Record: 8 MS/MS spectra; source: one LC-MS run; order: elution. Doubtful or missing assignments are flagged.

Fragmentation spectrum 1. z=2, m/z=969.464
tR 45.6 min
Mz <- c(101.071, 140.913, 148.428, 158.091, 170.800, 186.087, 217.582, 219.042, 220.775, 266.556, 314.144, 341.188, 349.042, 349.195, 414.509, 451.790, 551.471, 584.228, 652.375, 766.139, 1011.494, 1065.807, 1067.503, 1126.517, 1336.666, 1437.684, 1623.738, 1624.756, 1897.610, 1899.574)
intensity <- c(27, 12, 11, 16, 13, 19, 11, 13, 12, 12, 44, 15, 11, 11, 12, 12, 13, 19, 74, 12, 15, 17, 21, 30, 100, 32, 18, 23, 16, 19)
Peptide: NAQGETPIDC[Carbamidomethyl]AQPTLGHK at M+1 (confidence 0.90)
Elemental formula: C80H129N25O29S | Monoisotopic mass: 1935.9109 Da | Share of listed intensity explained: 62%
Interpreted peaks: {"101.071": "immonium Q", "158.091": "a(2)", "186.087": "b(2)", "314.144": "b(3)", "341.188": "y(3)", "584.228": "b(6)-NH3", "652.375": "y(6)", "1011.494": "y(9)", "1126.517": "y(10)", "1336.666": "y(12)", "1437.684": "y(13)", "1623.738": "y(15)"}

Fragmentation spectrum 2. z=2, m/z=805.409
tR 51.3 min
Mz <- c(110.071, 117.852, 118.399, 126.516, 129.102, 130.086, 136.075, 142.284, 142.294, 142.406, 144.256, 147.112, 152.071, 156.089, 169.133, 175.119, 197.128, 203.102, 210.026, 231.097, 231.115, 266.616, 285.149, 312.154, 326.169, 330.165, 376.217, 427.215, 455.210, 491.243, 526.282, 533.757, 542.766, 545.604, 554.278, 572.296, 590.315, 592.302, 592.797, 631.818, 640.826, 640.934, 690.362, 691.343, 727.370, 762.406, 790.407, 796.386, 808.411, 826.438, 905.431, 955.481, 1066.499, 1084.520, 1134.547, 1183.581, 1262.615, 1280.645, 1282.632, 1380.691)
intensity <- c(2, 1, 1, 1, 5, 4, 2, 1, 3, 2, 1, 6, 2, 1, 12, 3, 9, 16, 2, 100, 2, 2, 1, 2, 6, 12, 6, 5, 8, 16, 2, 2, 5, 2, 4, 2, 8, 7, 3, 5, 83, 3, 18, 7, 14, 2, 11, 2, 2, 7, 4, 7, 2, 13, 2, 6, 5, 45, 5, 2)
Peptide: TEVPVEEVHVN[Deamidated]GTAK (confidence 0.99)
Elemental formula: C69H112N18O26 | Monoisotopic mass: 1608.7995 Da | Share of listed intensity explained: 87% | Protein: Caffeoyl-CoA O-methyltransferase (AXG93_3114s1110, A0A176W836)
Interpreted peaks: {"110.071": "immonium H", "129.102": "y(1)-H2O", "130.086": "y(1)-NH3", "147.112": "y(1)", "169.133": "int. VP-CO", "197.128": "int. VP", "203.102": "a(2)", "231.097": "b(2)", "312.154": "b(3)-H2O", "326.169": "int. EVP", "330.165": "b(3)", "376.217": "y(4)", "427.215": "b(4)", "455.210": "int. PVEE", "491.243": "y(5)", "526.282": "b(5)", "533.757": "y(10)-H2O(2+)", "542.766": "y(10)(2+)", "554.278": "int. PVEEV", "572.296": "y(6)-H2O", "590.315": "y(6)", "592.302": "y(11)(2+)", "631.818": "y(12)-H2O(2+)", "640.826": "y(12)(2+)", "690.362": "y(13)(2+)", "691.343": "int. PVEEVH", "727.370": "y(7)", "826.438": "y(8)", "955.481": "y(9)", "1084.520": "y(10)", "1183.581": "y(11)", "1280.645": "y(12)"}

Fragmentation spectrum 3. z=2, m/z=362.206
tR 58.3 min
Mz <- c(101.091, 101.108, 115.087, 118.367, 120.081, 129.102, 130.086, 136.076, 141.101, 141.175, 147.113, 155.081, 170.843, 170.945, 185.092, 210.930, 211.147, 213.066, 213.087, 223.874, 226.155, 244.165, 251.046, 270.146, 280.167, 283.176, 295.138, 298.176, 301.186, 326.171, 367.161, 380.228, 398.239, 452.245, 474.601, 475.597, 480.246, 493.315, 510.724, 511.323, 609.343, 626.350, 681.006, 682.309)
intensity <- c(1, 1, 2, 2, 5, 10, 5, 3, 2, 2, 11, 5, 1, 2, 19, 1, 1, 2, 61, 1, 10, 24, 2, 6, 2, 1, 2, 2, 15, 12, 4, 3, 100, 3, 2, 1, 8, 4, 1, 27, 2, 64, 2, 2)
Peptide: PDIPGPK (confidence 0.99)
Elemental formula: C33H54N8O10 | Monoisotopic mass: 722.3963 Da | Share of listed intensity explained: 87% | Protein: TPM domain-containing protein (AXG93_1842s1090, A0A176WGG9)
Interpreted peaks: {"101.108": "immonium K", "129.102": "y(1)-H2O", "130.086": "y(1)-NH3", "147.113": "y(1)", "155.081": "int. PG", "185.092": "a(2)", "213.087": "b(2)", "226.155": "y(2)-H2O", "244.165": "y(2)", "283.176": "y(3)-H2O", "298.176": "a(3)", "301.186": "y(3)", "326.171": "b(3)", "380.228": "y(4)-H2O", "398.239": "y(4)", "480.246": "b(5)", "511.323": "y(5)", "626.350": "y(6)"}

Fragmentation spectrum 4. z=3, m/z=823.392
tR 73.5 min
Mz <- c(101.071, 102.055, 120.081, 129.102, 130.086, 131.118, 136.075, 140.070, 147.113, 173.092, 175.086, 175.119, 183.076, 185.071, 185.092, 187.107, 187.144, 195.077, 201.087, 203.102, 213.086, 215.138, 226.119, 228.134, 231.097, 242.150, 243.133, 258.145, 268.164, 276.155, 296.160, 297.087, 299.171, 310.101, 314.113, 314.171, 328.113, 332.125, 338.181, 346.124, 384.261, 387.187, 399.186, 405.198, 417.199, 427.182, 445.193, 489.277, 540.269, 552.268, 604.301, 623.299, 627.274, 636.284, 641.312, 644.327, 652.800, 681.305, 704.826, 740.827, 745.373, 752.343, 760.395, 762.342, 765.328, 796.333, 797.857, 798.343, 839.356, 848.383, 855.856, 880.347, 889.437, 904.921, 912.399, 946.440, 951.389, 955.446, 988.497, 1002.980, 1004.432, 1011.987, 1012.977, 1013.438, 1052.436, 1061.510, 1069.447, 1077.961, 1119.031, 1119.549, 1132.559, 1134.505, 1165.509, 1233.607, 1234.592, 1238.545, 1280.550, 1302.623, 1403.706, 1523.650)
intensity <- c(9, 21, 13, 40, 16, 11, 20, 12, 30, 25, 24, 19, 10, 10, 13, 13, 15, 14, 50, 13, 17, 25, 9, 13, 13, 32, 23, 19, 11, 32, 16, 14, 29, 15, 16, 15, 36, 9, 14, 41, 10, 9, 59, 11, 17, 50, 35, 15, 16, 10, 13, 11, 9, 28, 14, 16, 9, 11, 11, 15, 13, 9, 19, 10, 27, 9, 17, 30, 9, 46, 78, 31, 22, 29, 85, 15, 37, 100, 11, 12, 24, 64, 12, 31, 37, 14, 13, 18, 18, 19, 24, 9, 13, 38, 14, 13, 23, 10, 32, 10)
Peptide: ETDVITLTADKDLTADEGSSEEK at M+1 (confidence 0.99)
Elemental formula: C101H167N25O46 | Monoisotopic mass: 2466.1497 Da | Share of listed intensity explained: 46% | Protein: Uncharacterized protein (MARPO_0081s0068, A0A2R6WKH0)
Interpreted peaks: {"102.055": "a(1)", "129.102": "y(1)-H2O", "130.086": "y(1)-NH3", "147.113": "y(1)", "173.092": "int. TA", "187.144": "int. IT-CO", "203.102": "y(3)(2+)", "213.086": "b(2)-H2O", "215.138": "int. IT", "231.097": "b(2)", "258.145": "y(2)-H2O", "276.155": "y(2)", "328.113": "b(3)-H2O", "346.124": "b(3)", "387.187": "y(3)-H2O", "405.198": "y(3)", "417.199": "a(4)", "427.182": "b(4)-H2O", "445.193": "b(4)", "540.269": "b(5)-H2O", "636.284": "y(6)", "641.312": "b(6)-H2O", "704.826": "y(13)(2+)", "762.342": "y(14)(2+)", "765.328": "y(7)", "797.857": "y(15)(2+)", "848.383": "y(16)(2+)", "880.347": "y(8)", "904.921": "y(17)(2+)", "946.440": "y(18)-H2O(2+)", "951.389": "y(9)", "955.446": "y(18)(2+)", "1002.980": "y(19)-H2O(2+)", "1011.987": "y(19)(2+)", "1052.436": "y(10)", "1119.031": "y(21)(2+)", "1280.550": "y(12)"}

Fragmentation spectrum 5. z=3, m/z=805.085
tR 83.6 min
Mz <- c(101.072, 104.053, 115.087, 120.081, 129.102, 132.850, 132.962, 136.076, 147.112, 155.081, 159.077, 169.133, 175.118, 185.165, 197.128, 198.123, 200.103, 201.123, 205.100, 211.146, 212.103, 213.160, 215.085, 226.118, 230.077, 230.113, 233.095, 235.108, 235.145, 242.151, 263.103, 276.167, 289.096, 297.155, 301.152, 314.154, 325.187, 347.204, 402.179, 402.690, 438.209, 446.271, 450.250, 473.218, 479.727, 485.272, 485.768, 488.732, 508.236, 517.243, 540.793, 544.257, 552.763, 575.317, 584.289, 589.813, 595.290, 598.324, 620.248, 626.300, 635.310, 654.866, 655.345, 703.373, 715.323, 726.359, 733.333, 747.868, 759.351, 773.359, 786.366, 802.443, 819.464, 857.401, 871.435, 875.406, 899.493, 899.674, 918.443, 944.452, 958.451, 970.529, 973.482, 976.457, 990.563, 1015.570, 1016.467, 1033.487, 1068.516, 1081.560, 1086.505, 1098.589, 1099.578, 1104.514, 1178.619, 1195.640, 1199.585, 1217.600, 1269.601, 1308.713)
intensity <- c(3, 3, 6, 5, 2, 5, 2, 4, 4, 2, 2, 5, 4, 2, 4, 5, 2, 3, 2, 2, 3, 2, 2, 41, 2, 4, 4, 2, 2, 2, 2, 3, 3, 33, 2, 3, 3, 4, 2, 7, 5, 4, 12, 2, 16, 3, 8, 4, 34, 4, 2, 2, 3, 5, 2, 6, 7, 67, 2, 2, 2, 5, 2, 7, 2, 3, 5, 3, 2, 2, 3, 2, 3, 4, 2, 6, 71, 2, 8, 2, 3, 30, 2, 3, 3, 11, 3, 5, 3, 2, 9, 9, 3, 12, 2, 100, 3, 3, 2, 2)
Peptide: MTVC[Carbamidomethyl]QLAATGALPQAPVQEVATR at M+1 (confidence 0.99)
Elemental formula: C102H174N30O33S2 | Monoisotopic mass: 2411.2301 Da | Share of listed intensity explained: 74%
Interpreted peaks: {"101.072": "immonium Q", "104.053": "immonium M", "159.077": "int. TG", "169.133": "int. PV-CO", "175.118": "y(1)", "197.128": "int. PV", "198.123": "int. PQ-CO", "200.103": "int. QA", "201.123": "int. TV", "205.100": "a(2)", "211.146": "int. LP", "212.103": "int. ATG-H2O", "215.085": "b(2)-H2O", "226.118": "int. PQ", "230.113": "int. ATG", "233.095": "b(2)", "242.151": "int. QL", "276.167": "y(2)", "289.096": "int. C[Carbamidomethyl]Q", "297.155": "int. PQA", "301.152": "int. AATG", "314.154": "b(3)-H2O", "325.187": "int. PVQ", "347.204": "y(3)", "402.179": "int. C[Carbamidomethyl]QL", "446.271": "y(4)", "450.250": "y(8)(2+)", "473.218": "int. C[Carbamidomethyl]QLA", "485.768": "y(9)(2+)", "540.793": "y(10)-H2O(2+)", "575.317": "y(5)", "589.813": "y(11)-NH3(2+)", "598.324": "y(11)(2+)", "620.248": "b(5)", "654.866": "y(12)(2+)", "703.373": "y(6)", "715.323": "b(6)-H2O", "733.333": "b(6)", "786.366": "b(7)-H2O", "802.443": "y(7)", "857.401": "b(8)-H2O", "875.406": "b(8)", "899.493": "y(8)", "958.451": "b(9)-H2O", "970.529": "y(9)", "976.457": "b(9)", "1033.487": "b(10)", "1081.560": "y(10)-NH3", "1086.505": "b(11)-H2O", "1098.589": "y(10)", "1104.514": "b(11)", "1178.619": "y(11)-NH3", "1195.640": "y(11)", "1199.585": "b(12)-H2O", "1217.600": "b(12)", "1308.713": "y(12)"}

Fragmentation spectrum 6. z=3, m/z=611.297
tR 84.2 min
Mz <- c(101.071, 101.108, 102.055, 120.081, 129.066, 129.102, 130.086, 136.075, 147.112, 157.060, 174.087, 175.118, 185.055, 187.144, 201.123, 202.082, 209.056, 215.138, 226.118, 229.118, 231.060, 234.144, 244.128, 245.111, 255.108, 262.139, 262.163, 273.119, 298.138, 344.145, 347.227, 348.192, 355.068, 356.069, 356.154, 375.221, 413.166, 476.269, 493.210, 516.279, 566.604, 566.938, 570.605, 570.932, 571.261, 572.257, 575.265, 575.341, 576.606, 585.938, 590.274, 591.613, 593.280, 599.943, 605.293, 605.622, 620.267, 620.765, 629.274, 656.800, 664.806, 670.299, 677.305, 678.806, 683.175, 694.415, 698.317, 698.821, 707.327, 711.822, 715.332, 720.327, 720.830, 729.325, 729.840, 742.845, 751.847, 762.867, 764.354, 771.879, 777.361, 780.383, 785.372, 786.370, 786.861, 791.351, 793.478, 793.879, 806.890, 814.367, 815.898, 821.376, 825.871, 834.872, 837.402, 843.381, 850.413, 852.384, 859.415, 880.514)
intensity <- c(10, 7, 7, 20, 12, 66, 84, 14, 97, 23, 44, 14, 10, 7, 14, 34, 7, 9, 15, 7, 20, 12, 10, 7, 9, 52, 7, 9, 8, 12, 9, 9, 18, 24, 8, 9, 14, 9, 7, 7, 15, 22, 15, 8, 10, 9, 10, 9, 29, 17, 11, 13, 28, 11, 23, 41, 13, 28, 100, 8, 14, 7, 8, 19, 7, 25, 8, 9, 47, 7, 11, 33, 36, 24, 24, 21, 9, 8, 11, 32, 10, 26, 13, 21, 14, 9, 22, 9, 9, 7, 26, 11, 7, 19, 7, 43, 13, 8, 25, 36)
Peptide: NSATIQFQTLDVTLDK with a calcium ion in place of two protons (+37.947 Da); the site is not settled (confidence 0.90)
Protein: Uncharacterized protein (MARPO_0112s0050, A0A2R6WC40)
Interpreted peaks: {"101.071": "immonium Q", "101.108": "immonium K", "120.081": "immonium F", "129.102": "y(1)-H2O", "130.086": "y(1)-NH3", "147.112": "y(1)", "174.087": "a(2)", "185.055": "b(2)-NH3", "202.082": "b(2)", "244.128": "y(2)-H2O", "245.111": "y(2)-NH3", "255.108": "b(3)-H2O", "262.139": "y(2)", "273.119": "b(3)", "356.154": "b(4)-H2O", "375.221": "y(3)", "476.269": "y(4)", "575.341": "y(5)", "605.293": "precursor-H2O(3+)", "605.622": "precursor-NH3(3+)", "664.806": "y(11)-NH3(2+)", "780.383": "y(13)(2+)", "806.890": "y(14)-H2O(2+)", "815.898": "y(14)(2+)", "850.413": "y(15)-H2O(2+)", "859.415": "y(15)(2+)"}

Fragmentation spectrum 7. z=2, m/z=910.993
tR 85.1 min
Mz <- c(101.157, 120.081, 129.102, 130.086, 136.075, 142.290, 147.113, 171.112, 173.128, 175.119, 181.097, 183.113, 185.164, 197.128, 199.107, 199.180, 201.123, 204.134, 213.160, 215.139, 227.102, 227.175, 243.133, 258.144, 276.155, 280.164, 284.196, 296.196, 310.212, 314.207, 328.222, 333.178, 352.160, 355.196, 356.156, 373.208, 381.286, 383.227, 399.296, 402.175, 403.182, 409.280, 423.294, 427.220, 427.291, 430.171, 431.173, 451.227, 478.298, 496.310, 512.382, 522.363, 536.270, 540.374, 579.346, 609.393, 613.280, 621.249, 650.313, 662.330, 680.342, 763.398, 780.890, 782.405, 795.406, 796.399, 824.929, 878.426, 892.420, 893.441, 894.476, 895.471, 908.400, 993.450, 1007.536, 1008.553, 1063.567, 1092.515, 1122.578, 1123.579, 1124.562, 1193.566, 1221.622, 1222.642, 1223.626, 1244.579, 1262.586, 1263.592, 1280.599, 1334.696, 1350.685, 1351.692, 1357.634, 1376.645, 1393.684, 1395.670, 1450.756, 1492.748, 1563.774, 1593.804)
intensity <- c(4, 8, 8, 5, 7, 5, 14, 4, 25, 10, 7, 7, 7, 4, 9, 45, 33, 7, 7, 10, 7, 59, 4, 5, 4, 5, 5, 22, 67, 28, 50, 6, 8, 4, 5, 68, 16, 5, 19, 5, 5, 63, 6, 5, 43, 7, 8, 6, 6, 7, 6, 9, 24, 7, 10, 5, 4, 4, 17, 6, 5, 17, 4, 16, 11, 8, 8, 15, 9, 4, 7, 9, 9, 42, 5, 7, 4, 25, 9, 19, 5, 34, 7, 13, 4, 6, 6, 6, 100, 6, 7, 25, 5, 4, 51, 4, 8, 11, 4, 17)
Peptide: ILTVISTVDDLNYPEK at M+1 (confidence 0.99)
Elemental formula: C82H134N18O28 | Monoisotopic mass: 1818.9615 Da | Share of listed intensity explained: 72% | Protein: CRAL-TRIO domain-containing protein (AXG93_1333s1020, A0A176WP44)
Interpreted peaks: {"129.102": "y(1)-H2O", "130.086": "y(1)-NH3", "136.075": "immonium Y", "147.113": "y(1)", "173.128": "int. TV-CO", "183.113": "int. TV-H2O", "185.164": "int. VI-CO", "197.128": "int. LT-H2O", "199.107": "int. PE-CO", "199.180": "a(2)", "201.123": "int. TV", "213.160": "int. VI", "215.139": "int. LT", "227.102": "int. PE", "227.175": "b(2)", "258.144": "y(2)-H2O", "276.155": "y(2)", "296.196": "int. LTV-H2O", "310.212": "b(3)-H2O", "314.207": "int. LTV", "328.222": "b(3)", "355.196": "y(3)-H2O", "373.208": "y(3)", "399.296": "a(4)", "403.182": "int. STVD", "409.280": "b(4)-H2O", "427.291": "b(4)", "431.173": "int. TVDD", "512.382": "a(5)", "522.363": "b(5)-H2O", "536.270": "y(4)", "540.374": "b(5)", "609.393": "b(6)-H2O", "650.313": "y(5)", "763.398": "y(6)", "878.426": "y(7)", "993.450": "y(8)", "1092.515": "y(9)", "1193.566": "y(10)", "1262.586": "y(11)-H2O", "1263.592": "y(11)-H2O M+1", "1280.599": "y(11)", "1376.645": "y(12)-NH3", "1393.684": "y(12)", "1492.748": "y(13)", "1593.804": "y(14)"}

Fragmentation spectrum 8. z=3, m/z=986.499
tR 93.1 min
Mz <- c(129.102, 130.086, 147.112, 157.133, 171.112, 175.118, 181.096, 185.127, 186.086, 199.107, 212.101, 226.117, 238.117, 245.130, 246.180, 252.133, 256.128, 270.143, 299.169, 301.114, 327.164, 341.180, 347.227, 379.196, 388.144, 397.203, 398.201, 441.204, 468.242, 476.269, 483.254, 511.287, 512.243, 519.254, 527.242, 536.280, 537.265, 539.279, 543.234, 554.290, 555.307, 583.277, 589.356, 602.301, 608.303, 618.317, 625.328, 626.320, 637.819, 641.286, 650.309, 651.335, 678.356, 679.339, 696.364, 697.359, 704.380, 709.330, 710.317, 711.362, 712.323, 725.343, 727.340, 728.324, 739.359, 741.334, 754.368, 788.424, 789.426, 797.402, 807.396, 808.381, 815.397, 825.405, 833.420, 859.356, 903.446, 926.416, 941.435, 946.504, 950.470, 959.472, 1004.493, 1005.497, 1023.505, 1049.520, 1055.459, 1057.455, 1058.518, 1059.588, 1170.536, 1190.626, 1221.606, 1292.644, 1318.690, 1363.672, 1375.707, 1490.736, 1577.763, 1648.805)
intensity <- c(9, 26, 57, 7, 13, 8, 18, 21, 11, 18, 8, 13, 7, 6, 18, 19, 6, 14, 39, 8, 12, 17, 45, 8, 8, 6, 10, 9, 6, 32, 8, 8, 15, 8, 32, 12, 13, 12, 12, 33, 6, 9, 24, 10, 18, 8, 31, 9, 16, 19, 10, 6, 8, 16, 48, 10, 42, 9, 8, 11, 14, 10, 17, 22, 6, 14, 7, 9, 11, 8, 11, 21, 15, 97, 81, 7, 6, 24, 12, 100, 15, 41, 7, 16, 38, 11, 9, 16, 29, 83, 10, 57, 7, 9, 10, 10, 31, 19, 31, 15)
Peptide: LANPSAAAEPTP[Oxidation]TAASDGQMLLEDLETVK at M+1 (confidence 0.55); or LANPSAAAEP[Oxidation]TPTAASDGQMLLEDLETVK at M+1 (confidence 0.35)
Localization is not certain.
Protein: mitogen-activated protein kinase kinase (AXG93_3384s1920, A0A176WF22)
Interpreted peaks for the first candidate: {"129.102": "y(1)-H2O", "130.086": "y(1)-NH3", "147.112": "y(1)", "157.133": "a(2)", "171.112": "int. PT-CO", "181.096": "int. PT-H2O", "185.127": "b(2)", "186.086": "int. AN", "199.107": "int. PT", "212.101": "int. NP", "238.117": "int. PSA-H2O", "245.130": "int. ML", "246.180": "y(2)", "256.128": "int. PSA", "299.169": "b(3)", "301.114": "int. DGQ", "327.164": "int. PSAA", "347.227": "y(3)", "379.196": "b(4)-NH3", "388.144": "int. SDGQ", "398.201": "int. PSAAA", "476.269": "y(4)", "483.254": "b(5)", "527.242": "int. PSAAAE", "536.280": "b(6)-H2O", "537.265": "b(6)-NH3", "554.290": "b(6)", "589.356": "y(5)", "608.303": "b(7)-NH3", "625.328": "b(7)", "651.335": "y(11)-NH3(2+)", "678.356": "b(8)-H2O", "679.339": "b(8)-NH3", "696.364": "b(8)", "704.380": "y(6)", "807.396": "b(9)-H2O", "808.381": "b(9)-NH3", "825.405": "b(9)", "833.420": "y(7)", "946.504": "y(8)", "1005.497": "b(11)-H2O", "1023.505": "b(11)", "1059.588": "y(9)", "1190.626": "y(10)", "1318.690": "y(11)", "1375.707": "y(12)", "1490.736": "y(13)", "1577.763": "y(14)", "1648.805": "y(15)"}

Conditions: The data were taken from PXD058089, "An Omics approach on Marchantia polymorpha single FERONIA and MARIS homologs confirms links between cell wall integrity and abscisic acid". Taxon: Marchantia polymorpha. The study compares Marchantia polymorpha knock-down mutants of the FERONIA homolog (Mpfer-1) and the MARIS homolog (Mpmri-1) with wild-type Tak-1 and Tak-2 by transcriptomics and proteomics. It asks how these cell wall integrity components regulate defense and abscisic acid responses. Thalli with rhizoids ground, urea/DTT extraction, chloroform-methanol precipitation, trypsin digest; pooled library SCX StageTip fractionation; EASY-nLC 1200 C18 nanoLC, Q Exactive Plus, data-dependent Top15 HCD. Sample details: run type: fraction series; material: thallus with rhizoids; pooled conditions: Tak-1, Tak-2, Mpfer-1, Mpmri-1; extract: strong cation exchange fractionation; fraction: SCX fraction 5. Proteins were proteolysed with trypsin. Acquisition: HCD on Q Exactive Plus.